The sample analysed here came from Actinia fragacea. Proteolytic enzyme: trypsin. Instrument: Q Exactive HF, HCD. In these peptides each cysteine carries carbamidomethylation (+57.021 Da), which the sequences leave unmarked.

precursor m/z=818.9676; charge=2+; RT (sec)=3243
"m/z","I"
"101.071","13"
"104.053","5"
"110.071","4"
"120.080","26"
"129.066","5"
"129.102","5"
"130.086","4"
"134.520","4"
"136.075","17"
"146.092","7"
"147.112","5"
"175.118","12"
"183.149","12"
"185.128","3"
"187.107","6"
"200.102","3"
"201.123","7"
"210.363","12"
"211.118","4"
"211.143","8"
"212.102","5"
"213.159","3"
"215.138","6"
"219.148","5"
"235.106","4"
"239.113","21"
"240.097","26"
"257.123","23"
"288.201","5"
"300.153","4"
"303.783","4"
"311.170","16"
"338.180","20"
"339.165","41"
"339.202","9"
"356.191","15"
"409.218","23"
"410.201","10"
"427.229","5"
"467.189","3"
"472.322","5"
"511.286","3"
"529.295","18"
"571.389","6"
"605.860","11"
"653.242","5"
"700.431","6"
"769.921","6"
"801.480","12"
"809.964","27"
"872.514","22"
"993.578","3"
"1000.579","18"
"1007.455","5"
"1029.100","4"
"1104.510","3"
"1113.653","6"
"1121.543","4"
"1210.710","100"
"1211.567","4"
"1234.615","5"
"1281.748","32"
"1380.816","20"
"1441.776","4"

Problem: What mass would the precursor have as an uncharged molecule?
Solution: That works out to 1635.921 Da: (m/z − 1.00728) × 2.

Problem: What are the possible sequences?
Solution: QQVAPLQATEVAIIR
Confidence: firm, 99%

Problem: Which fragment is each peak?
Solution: 175.118: y1 | 288.201: y2 | 472.322: y4 | 571.389: y5 | 700.431: y6 | 801.480: y7 | 872.514: y8 | 1000.579: y9 | 1113.653: y10 | 1210.710: y11 | 605.860: y11^2 | 1281.748: y12 | 1380.816: y13 | 257.123: b2 | 356.191: b3 | 427.229: b4 | 239.113: b2-H2O | 240.097: b2-NH3 | 338.180: b3-H2O | 339.165: b3-NH3 | 409.218: b4-H2O | 410.201: b4-NH3 | 101.071: a1 | 809.964: precursor-H2O^2 | 183.149: internal PL-CO | 185.128: internal AI | 200.102: internal QA | 211.143: internal PL | 300.153: internal EVA | 339.202: internal PLQ | 511.286: internal PLQAT

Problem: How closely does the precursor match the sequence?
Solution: Taking 818.9727 as the calculated m/z, the error equals -6.2 ppm.